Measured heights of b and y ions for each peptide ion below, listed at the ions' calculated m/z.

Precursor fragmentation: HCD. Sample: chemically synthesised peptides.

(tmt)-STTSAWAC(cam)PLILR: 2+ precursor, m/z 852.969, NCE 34
175.119 97.0 [y(1)]
288.203 24.0 [y(2)]
317.202 81.0 [b(1)]
401.287 15.0 [y(3)]
418.250 36.0 [b(2)]
519.298 33.0 [b(3)]
606.330 54.0 [b(4)]
611.424 40.0 [y(5)]
677.367 82.0 [b(5)]
771.455 32.0 [y(6)]
842.492 57.0 [y(7)]
863.446 61.0 [b(6)]
934.483 87.0 [b(7)]
1028.571 65.0 [y(8)]
1094.514 100.0 [b(8)]
1099.608 46.0 [y(9)]
1186.640 51.0 [y(10)]
1287.688 44.0 [y(11)]
1304.651 30.0 [b(10)]
1388.735 54.0 [y(12)]
1417.735 17.0 [b(11)]
1530.819 15.0 [b(12)]

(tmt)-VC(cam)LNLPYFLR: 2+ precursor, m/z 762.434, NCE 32
175.119 66.0 [y(1)]
288.203 7.0 [y(2)]
329.239 58.0 [b(1)]
435.271 10.0 [y(3)]
489.269 30.0 [b(2)]
602.353 15.0 [b(3)]
695.388 36.0 [y(5)]
716.396 52.0 [b(4)]
808.472 22.0 [y(6)]
829.480 100.0 [b(5)]
922.515 28.0 [y(7)]
926.533 5.0 [b(6)]
1035.599 23.0 [y(8)]
1089.596 34.0 [b(7)]
1195.629 90.0 [y(9)]
1236.665 22.0 [b(8)]
1349.749 22.0 [b(9)]

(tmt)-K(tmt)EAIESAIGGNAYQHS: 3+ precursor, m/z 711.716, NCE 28
243.109 92.0 [y(2)]
294.218 2.0 [b(1)++]
358.739 11.0 [b(2)++]
371.167 14.0 [y(3)]
394.258 12.0 [b(3)++]
450.800 23.0 [b(4)++]
473.723 2.0 [y(9)++]
515.321 35.0 [b(5)++]
534.231 8.0 [y(4)]
558.837 20.0 [b(6)++]
587.428 2.0 [b(1)]
594.355 66.0 [b(7)++]
605.268 3.0 [y(5)]
650.897 69.0 [b(8)++]
679.408 27.0 [b(9)++]
707.919 22.0 [b(10)++]
719.311 3.0 [y(6)]
764.940 52.0 [b(11)++]
776.332 6.0 [y(7)]
787.508 2.0 [b(3)]
800.459 100.0 [b(12)++]
833.354 25.0 [y(8)]
881.991 49.0 [b(13)++]
900.592 2.0 [b(4)]
946.020 66.0 [b(14)++]
1017.475 4.0 [y(10)]
1029.635 3.0 [b(5)]
1104.507 5.0 [y(11)]
1116.667 2.0 [b(6)]
1187.704 4.0 [b(7)]
1233.549 4.0 [y(12)]
1300.788 4.0 [b(8)]

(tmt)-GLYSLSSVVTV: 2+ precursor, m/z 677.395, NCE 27
219.134 100.0 [y(2)]
318.202 15.6 [y(3)]
563.339 9.4 [b(3)]
650.371 14.1 [b(4)]
763.455 18.8 [b(5)]
850.487 18.8 [b(6)]
937.519 70.3 [b(7)]
1036.588 93.8 [b(8)]
1135.656 87.5 [b(9)]

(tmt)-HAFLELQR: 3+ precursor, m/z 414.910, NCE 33
175.119 23.0 [y(1)]
184.118 14.0 [b(1)++]
219.637 15.0 [b(2)++]
293.171 14.0 [b(3)++]
303.178 14.0 [y(2)]
349.713 2.0 [b(4)++]
367.229 67.0 [b(1)]
414.234 2.0 [b(5)++]
416.262 46.0 [y(3)]
438.266 100.0 [b(2)]
545.304 76.0 [y(4)]
585.335 49.0 [b(3)]
658.388 47.0 [y(5)]
698.419 5.0 [b(4)]
805.457 7.0 [y(6)]
827.461 3.0 [b(5)]
876.494 1.0 [y(7)]

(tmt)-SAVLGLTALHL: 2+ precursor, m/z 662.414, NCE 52
269.161 30.0 [y(2)]
317.202 33.0 [b(1)]
388.239 85.0 [b(2)]
487.308 100.0 [b(3)]
600.392 41.0 [b(4)]
657.413 88.0 [b(5)]
770.497 17.0 [b(6)]
871.545 5.0 [b(7)]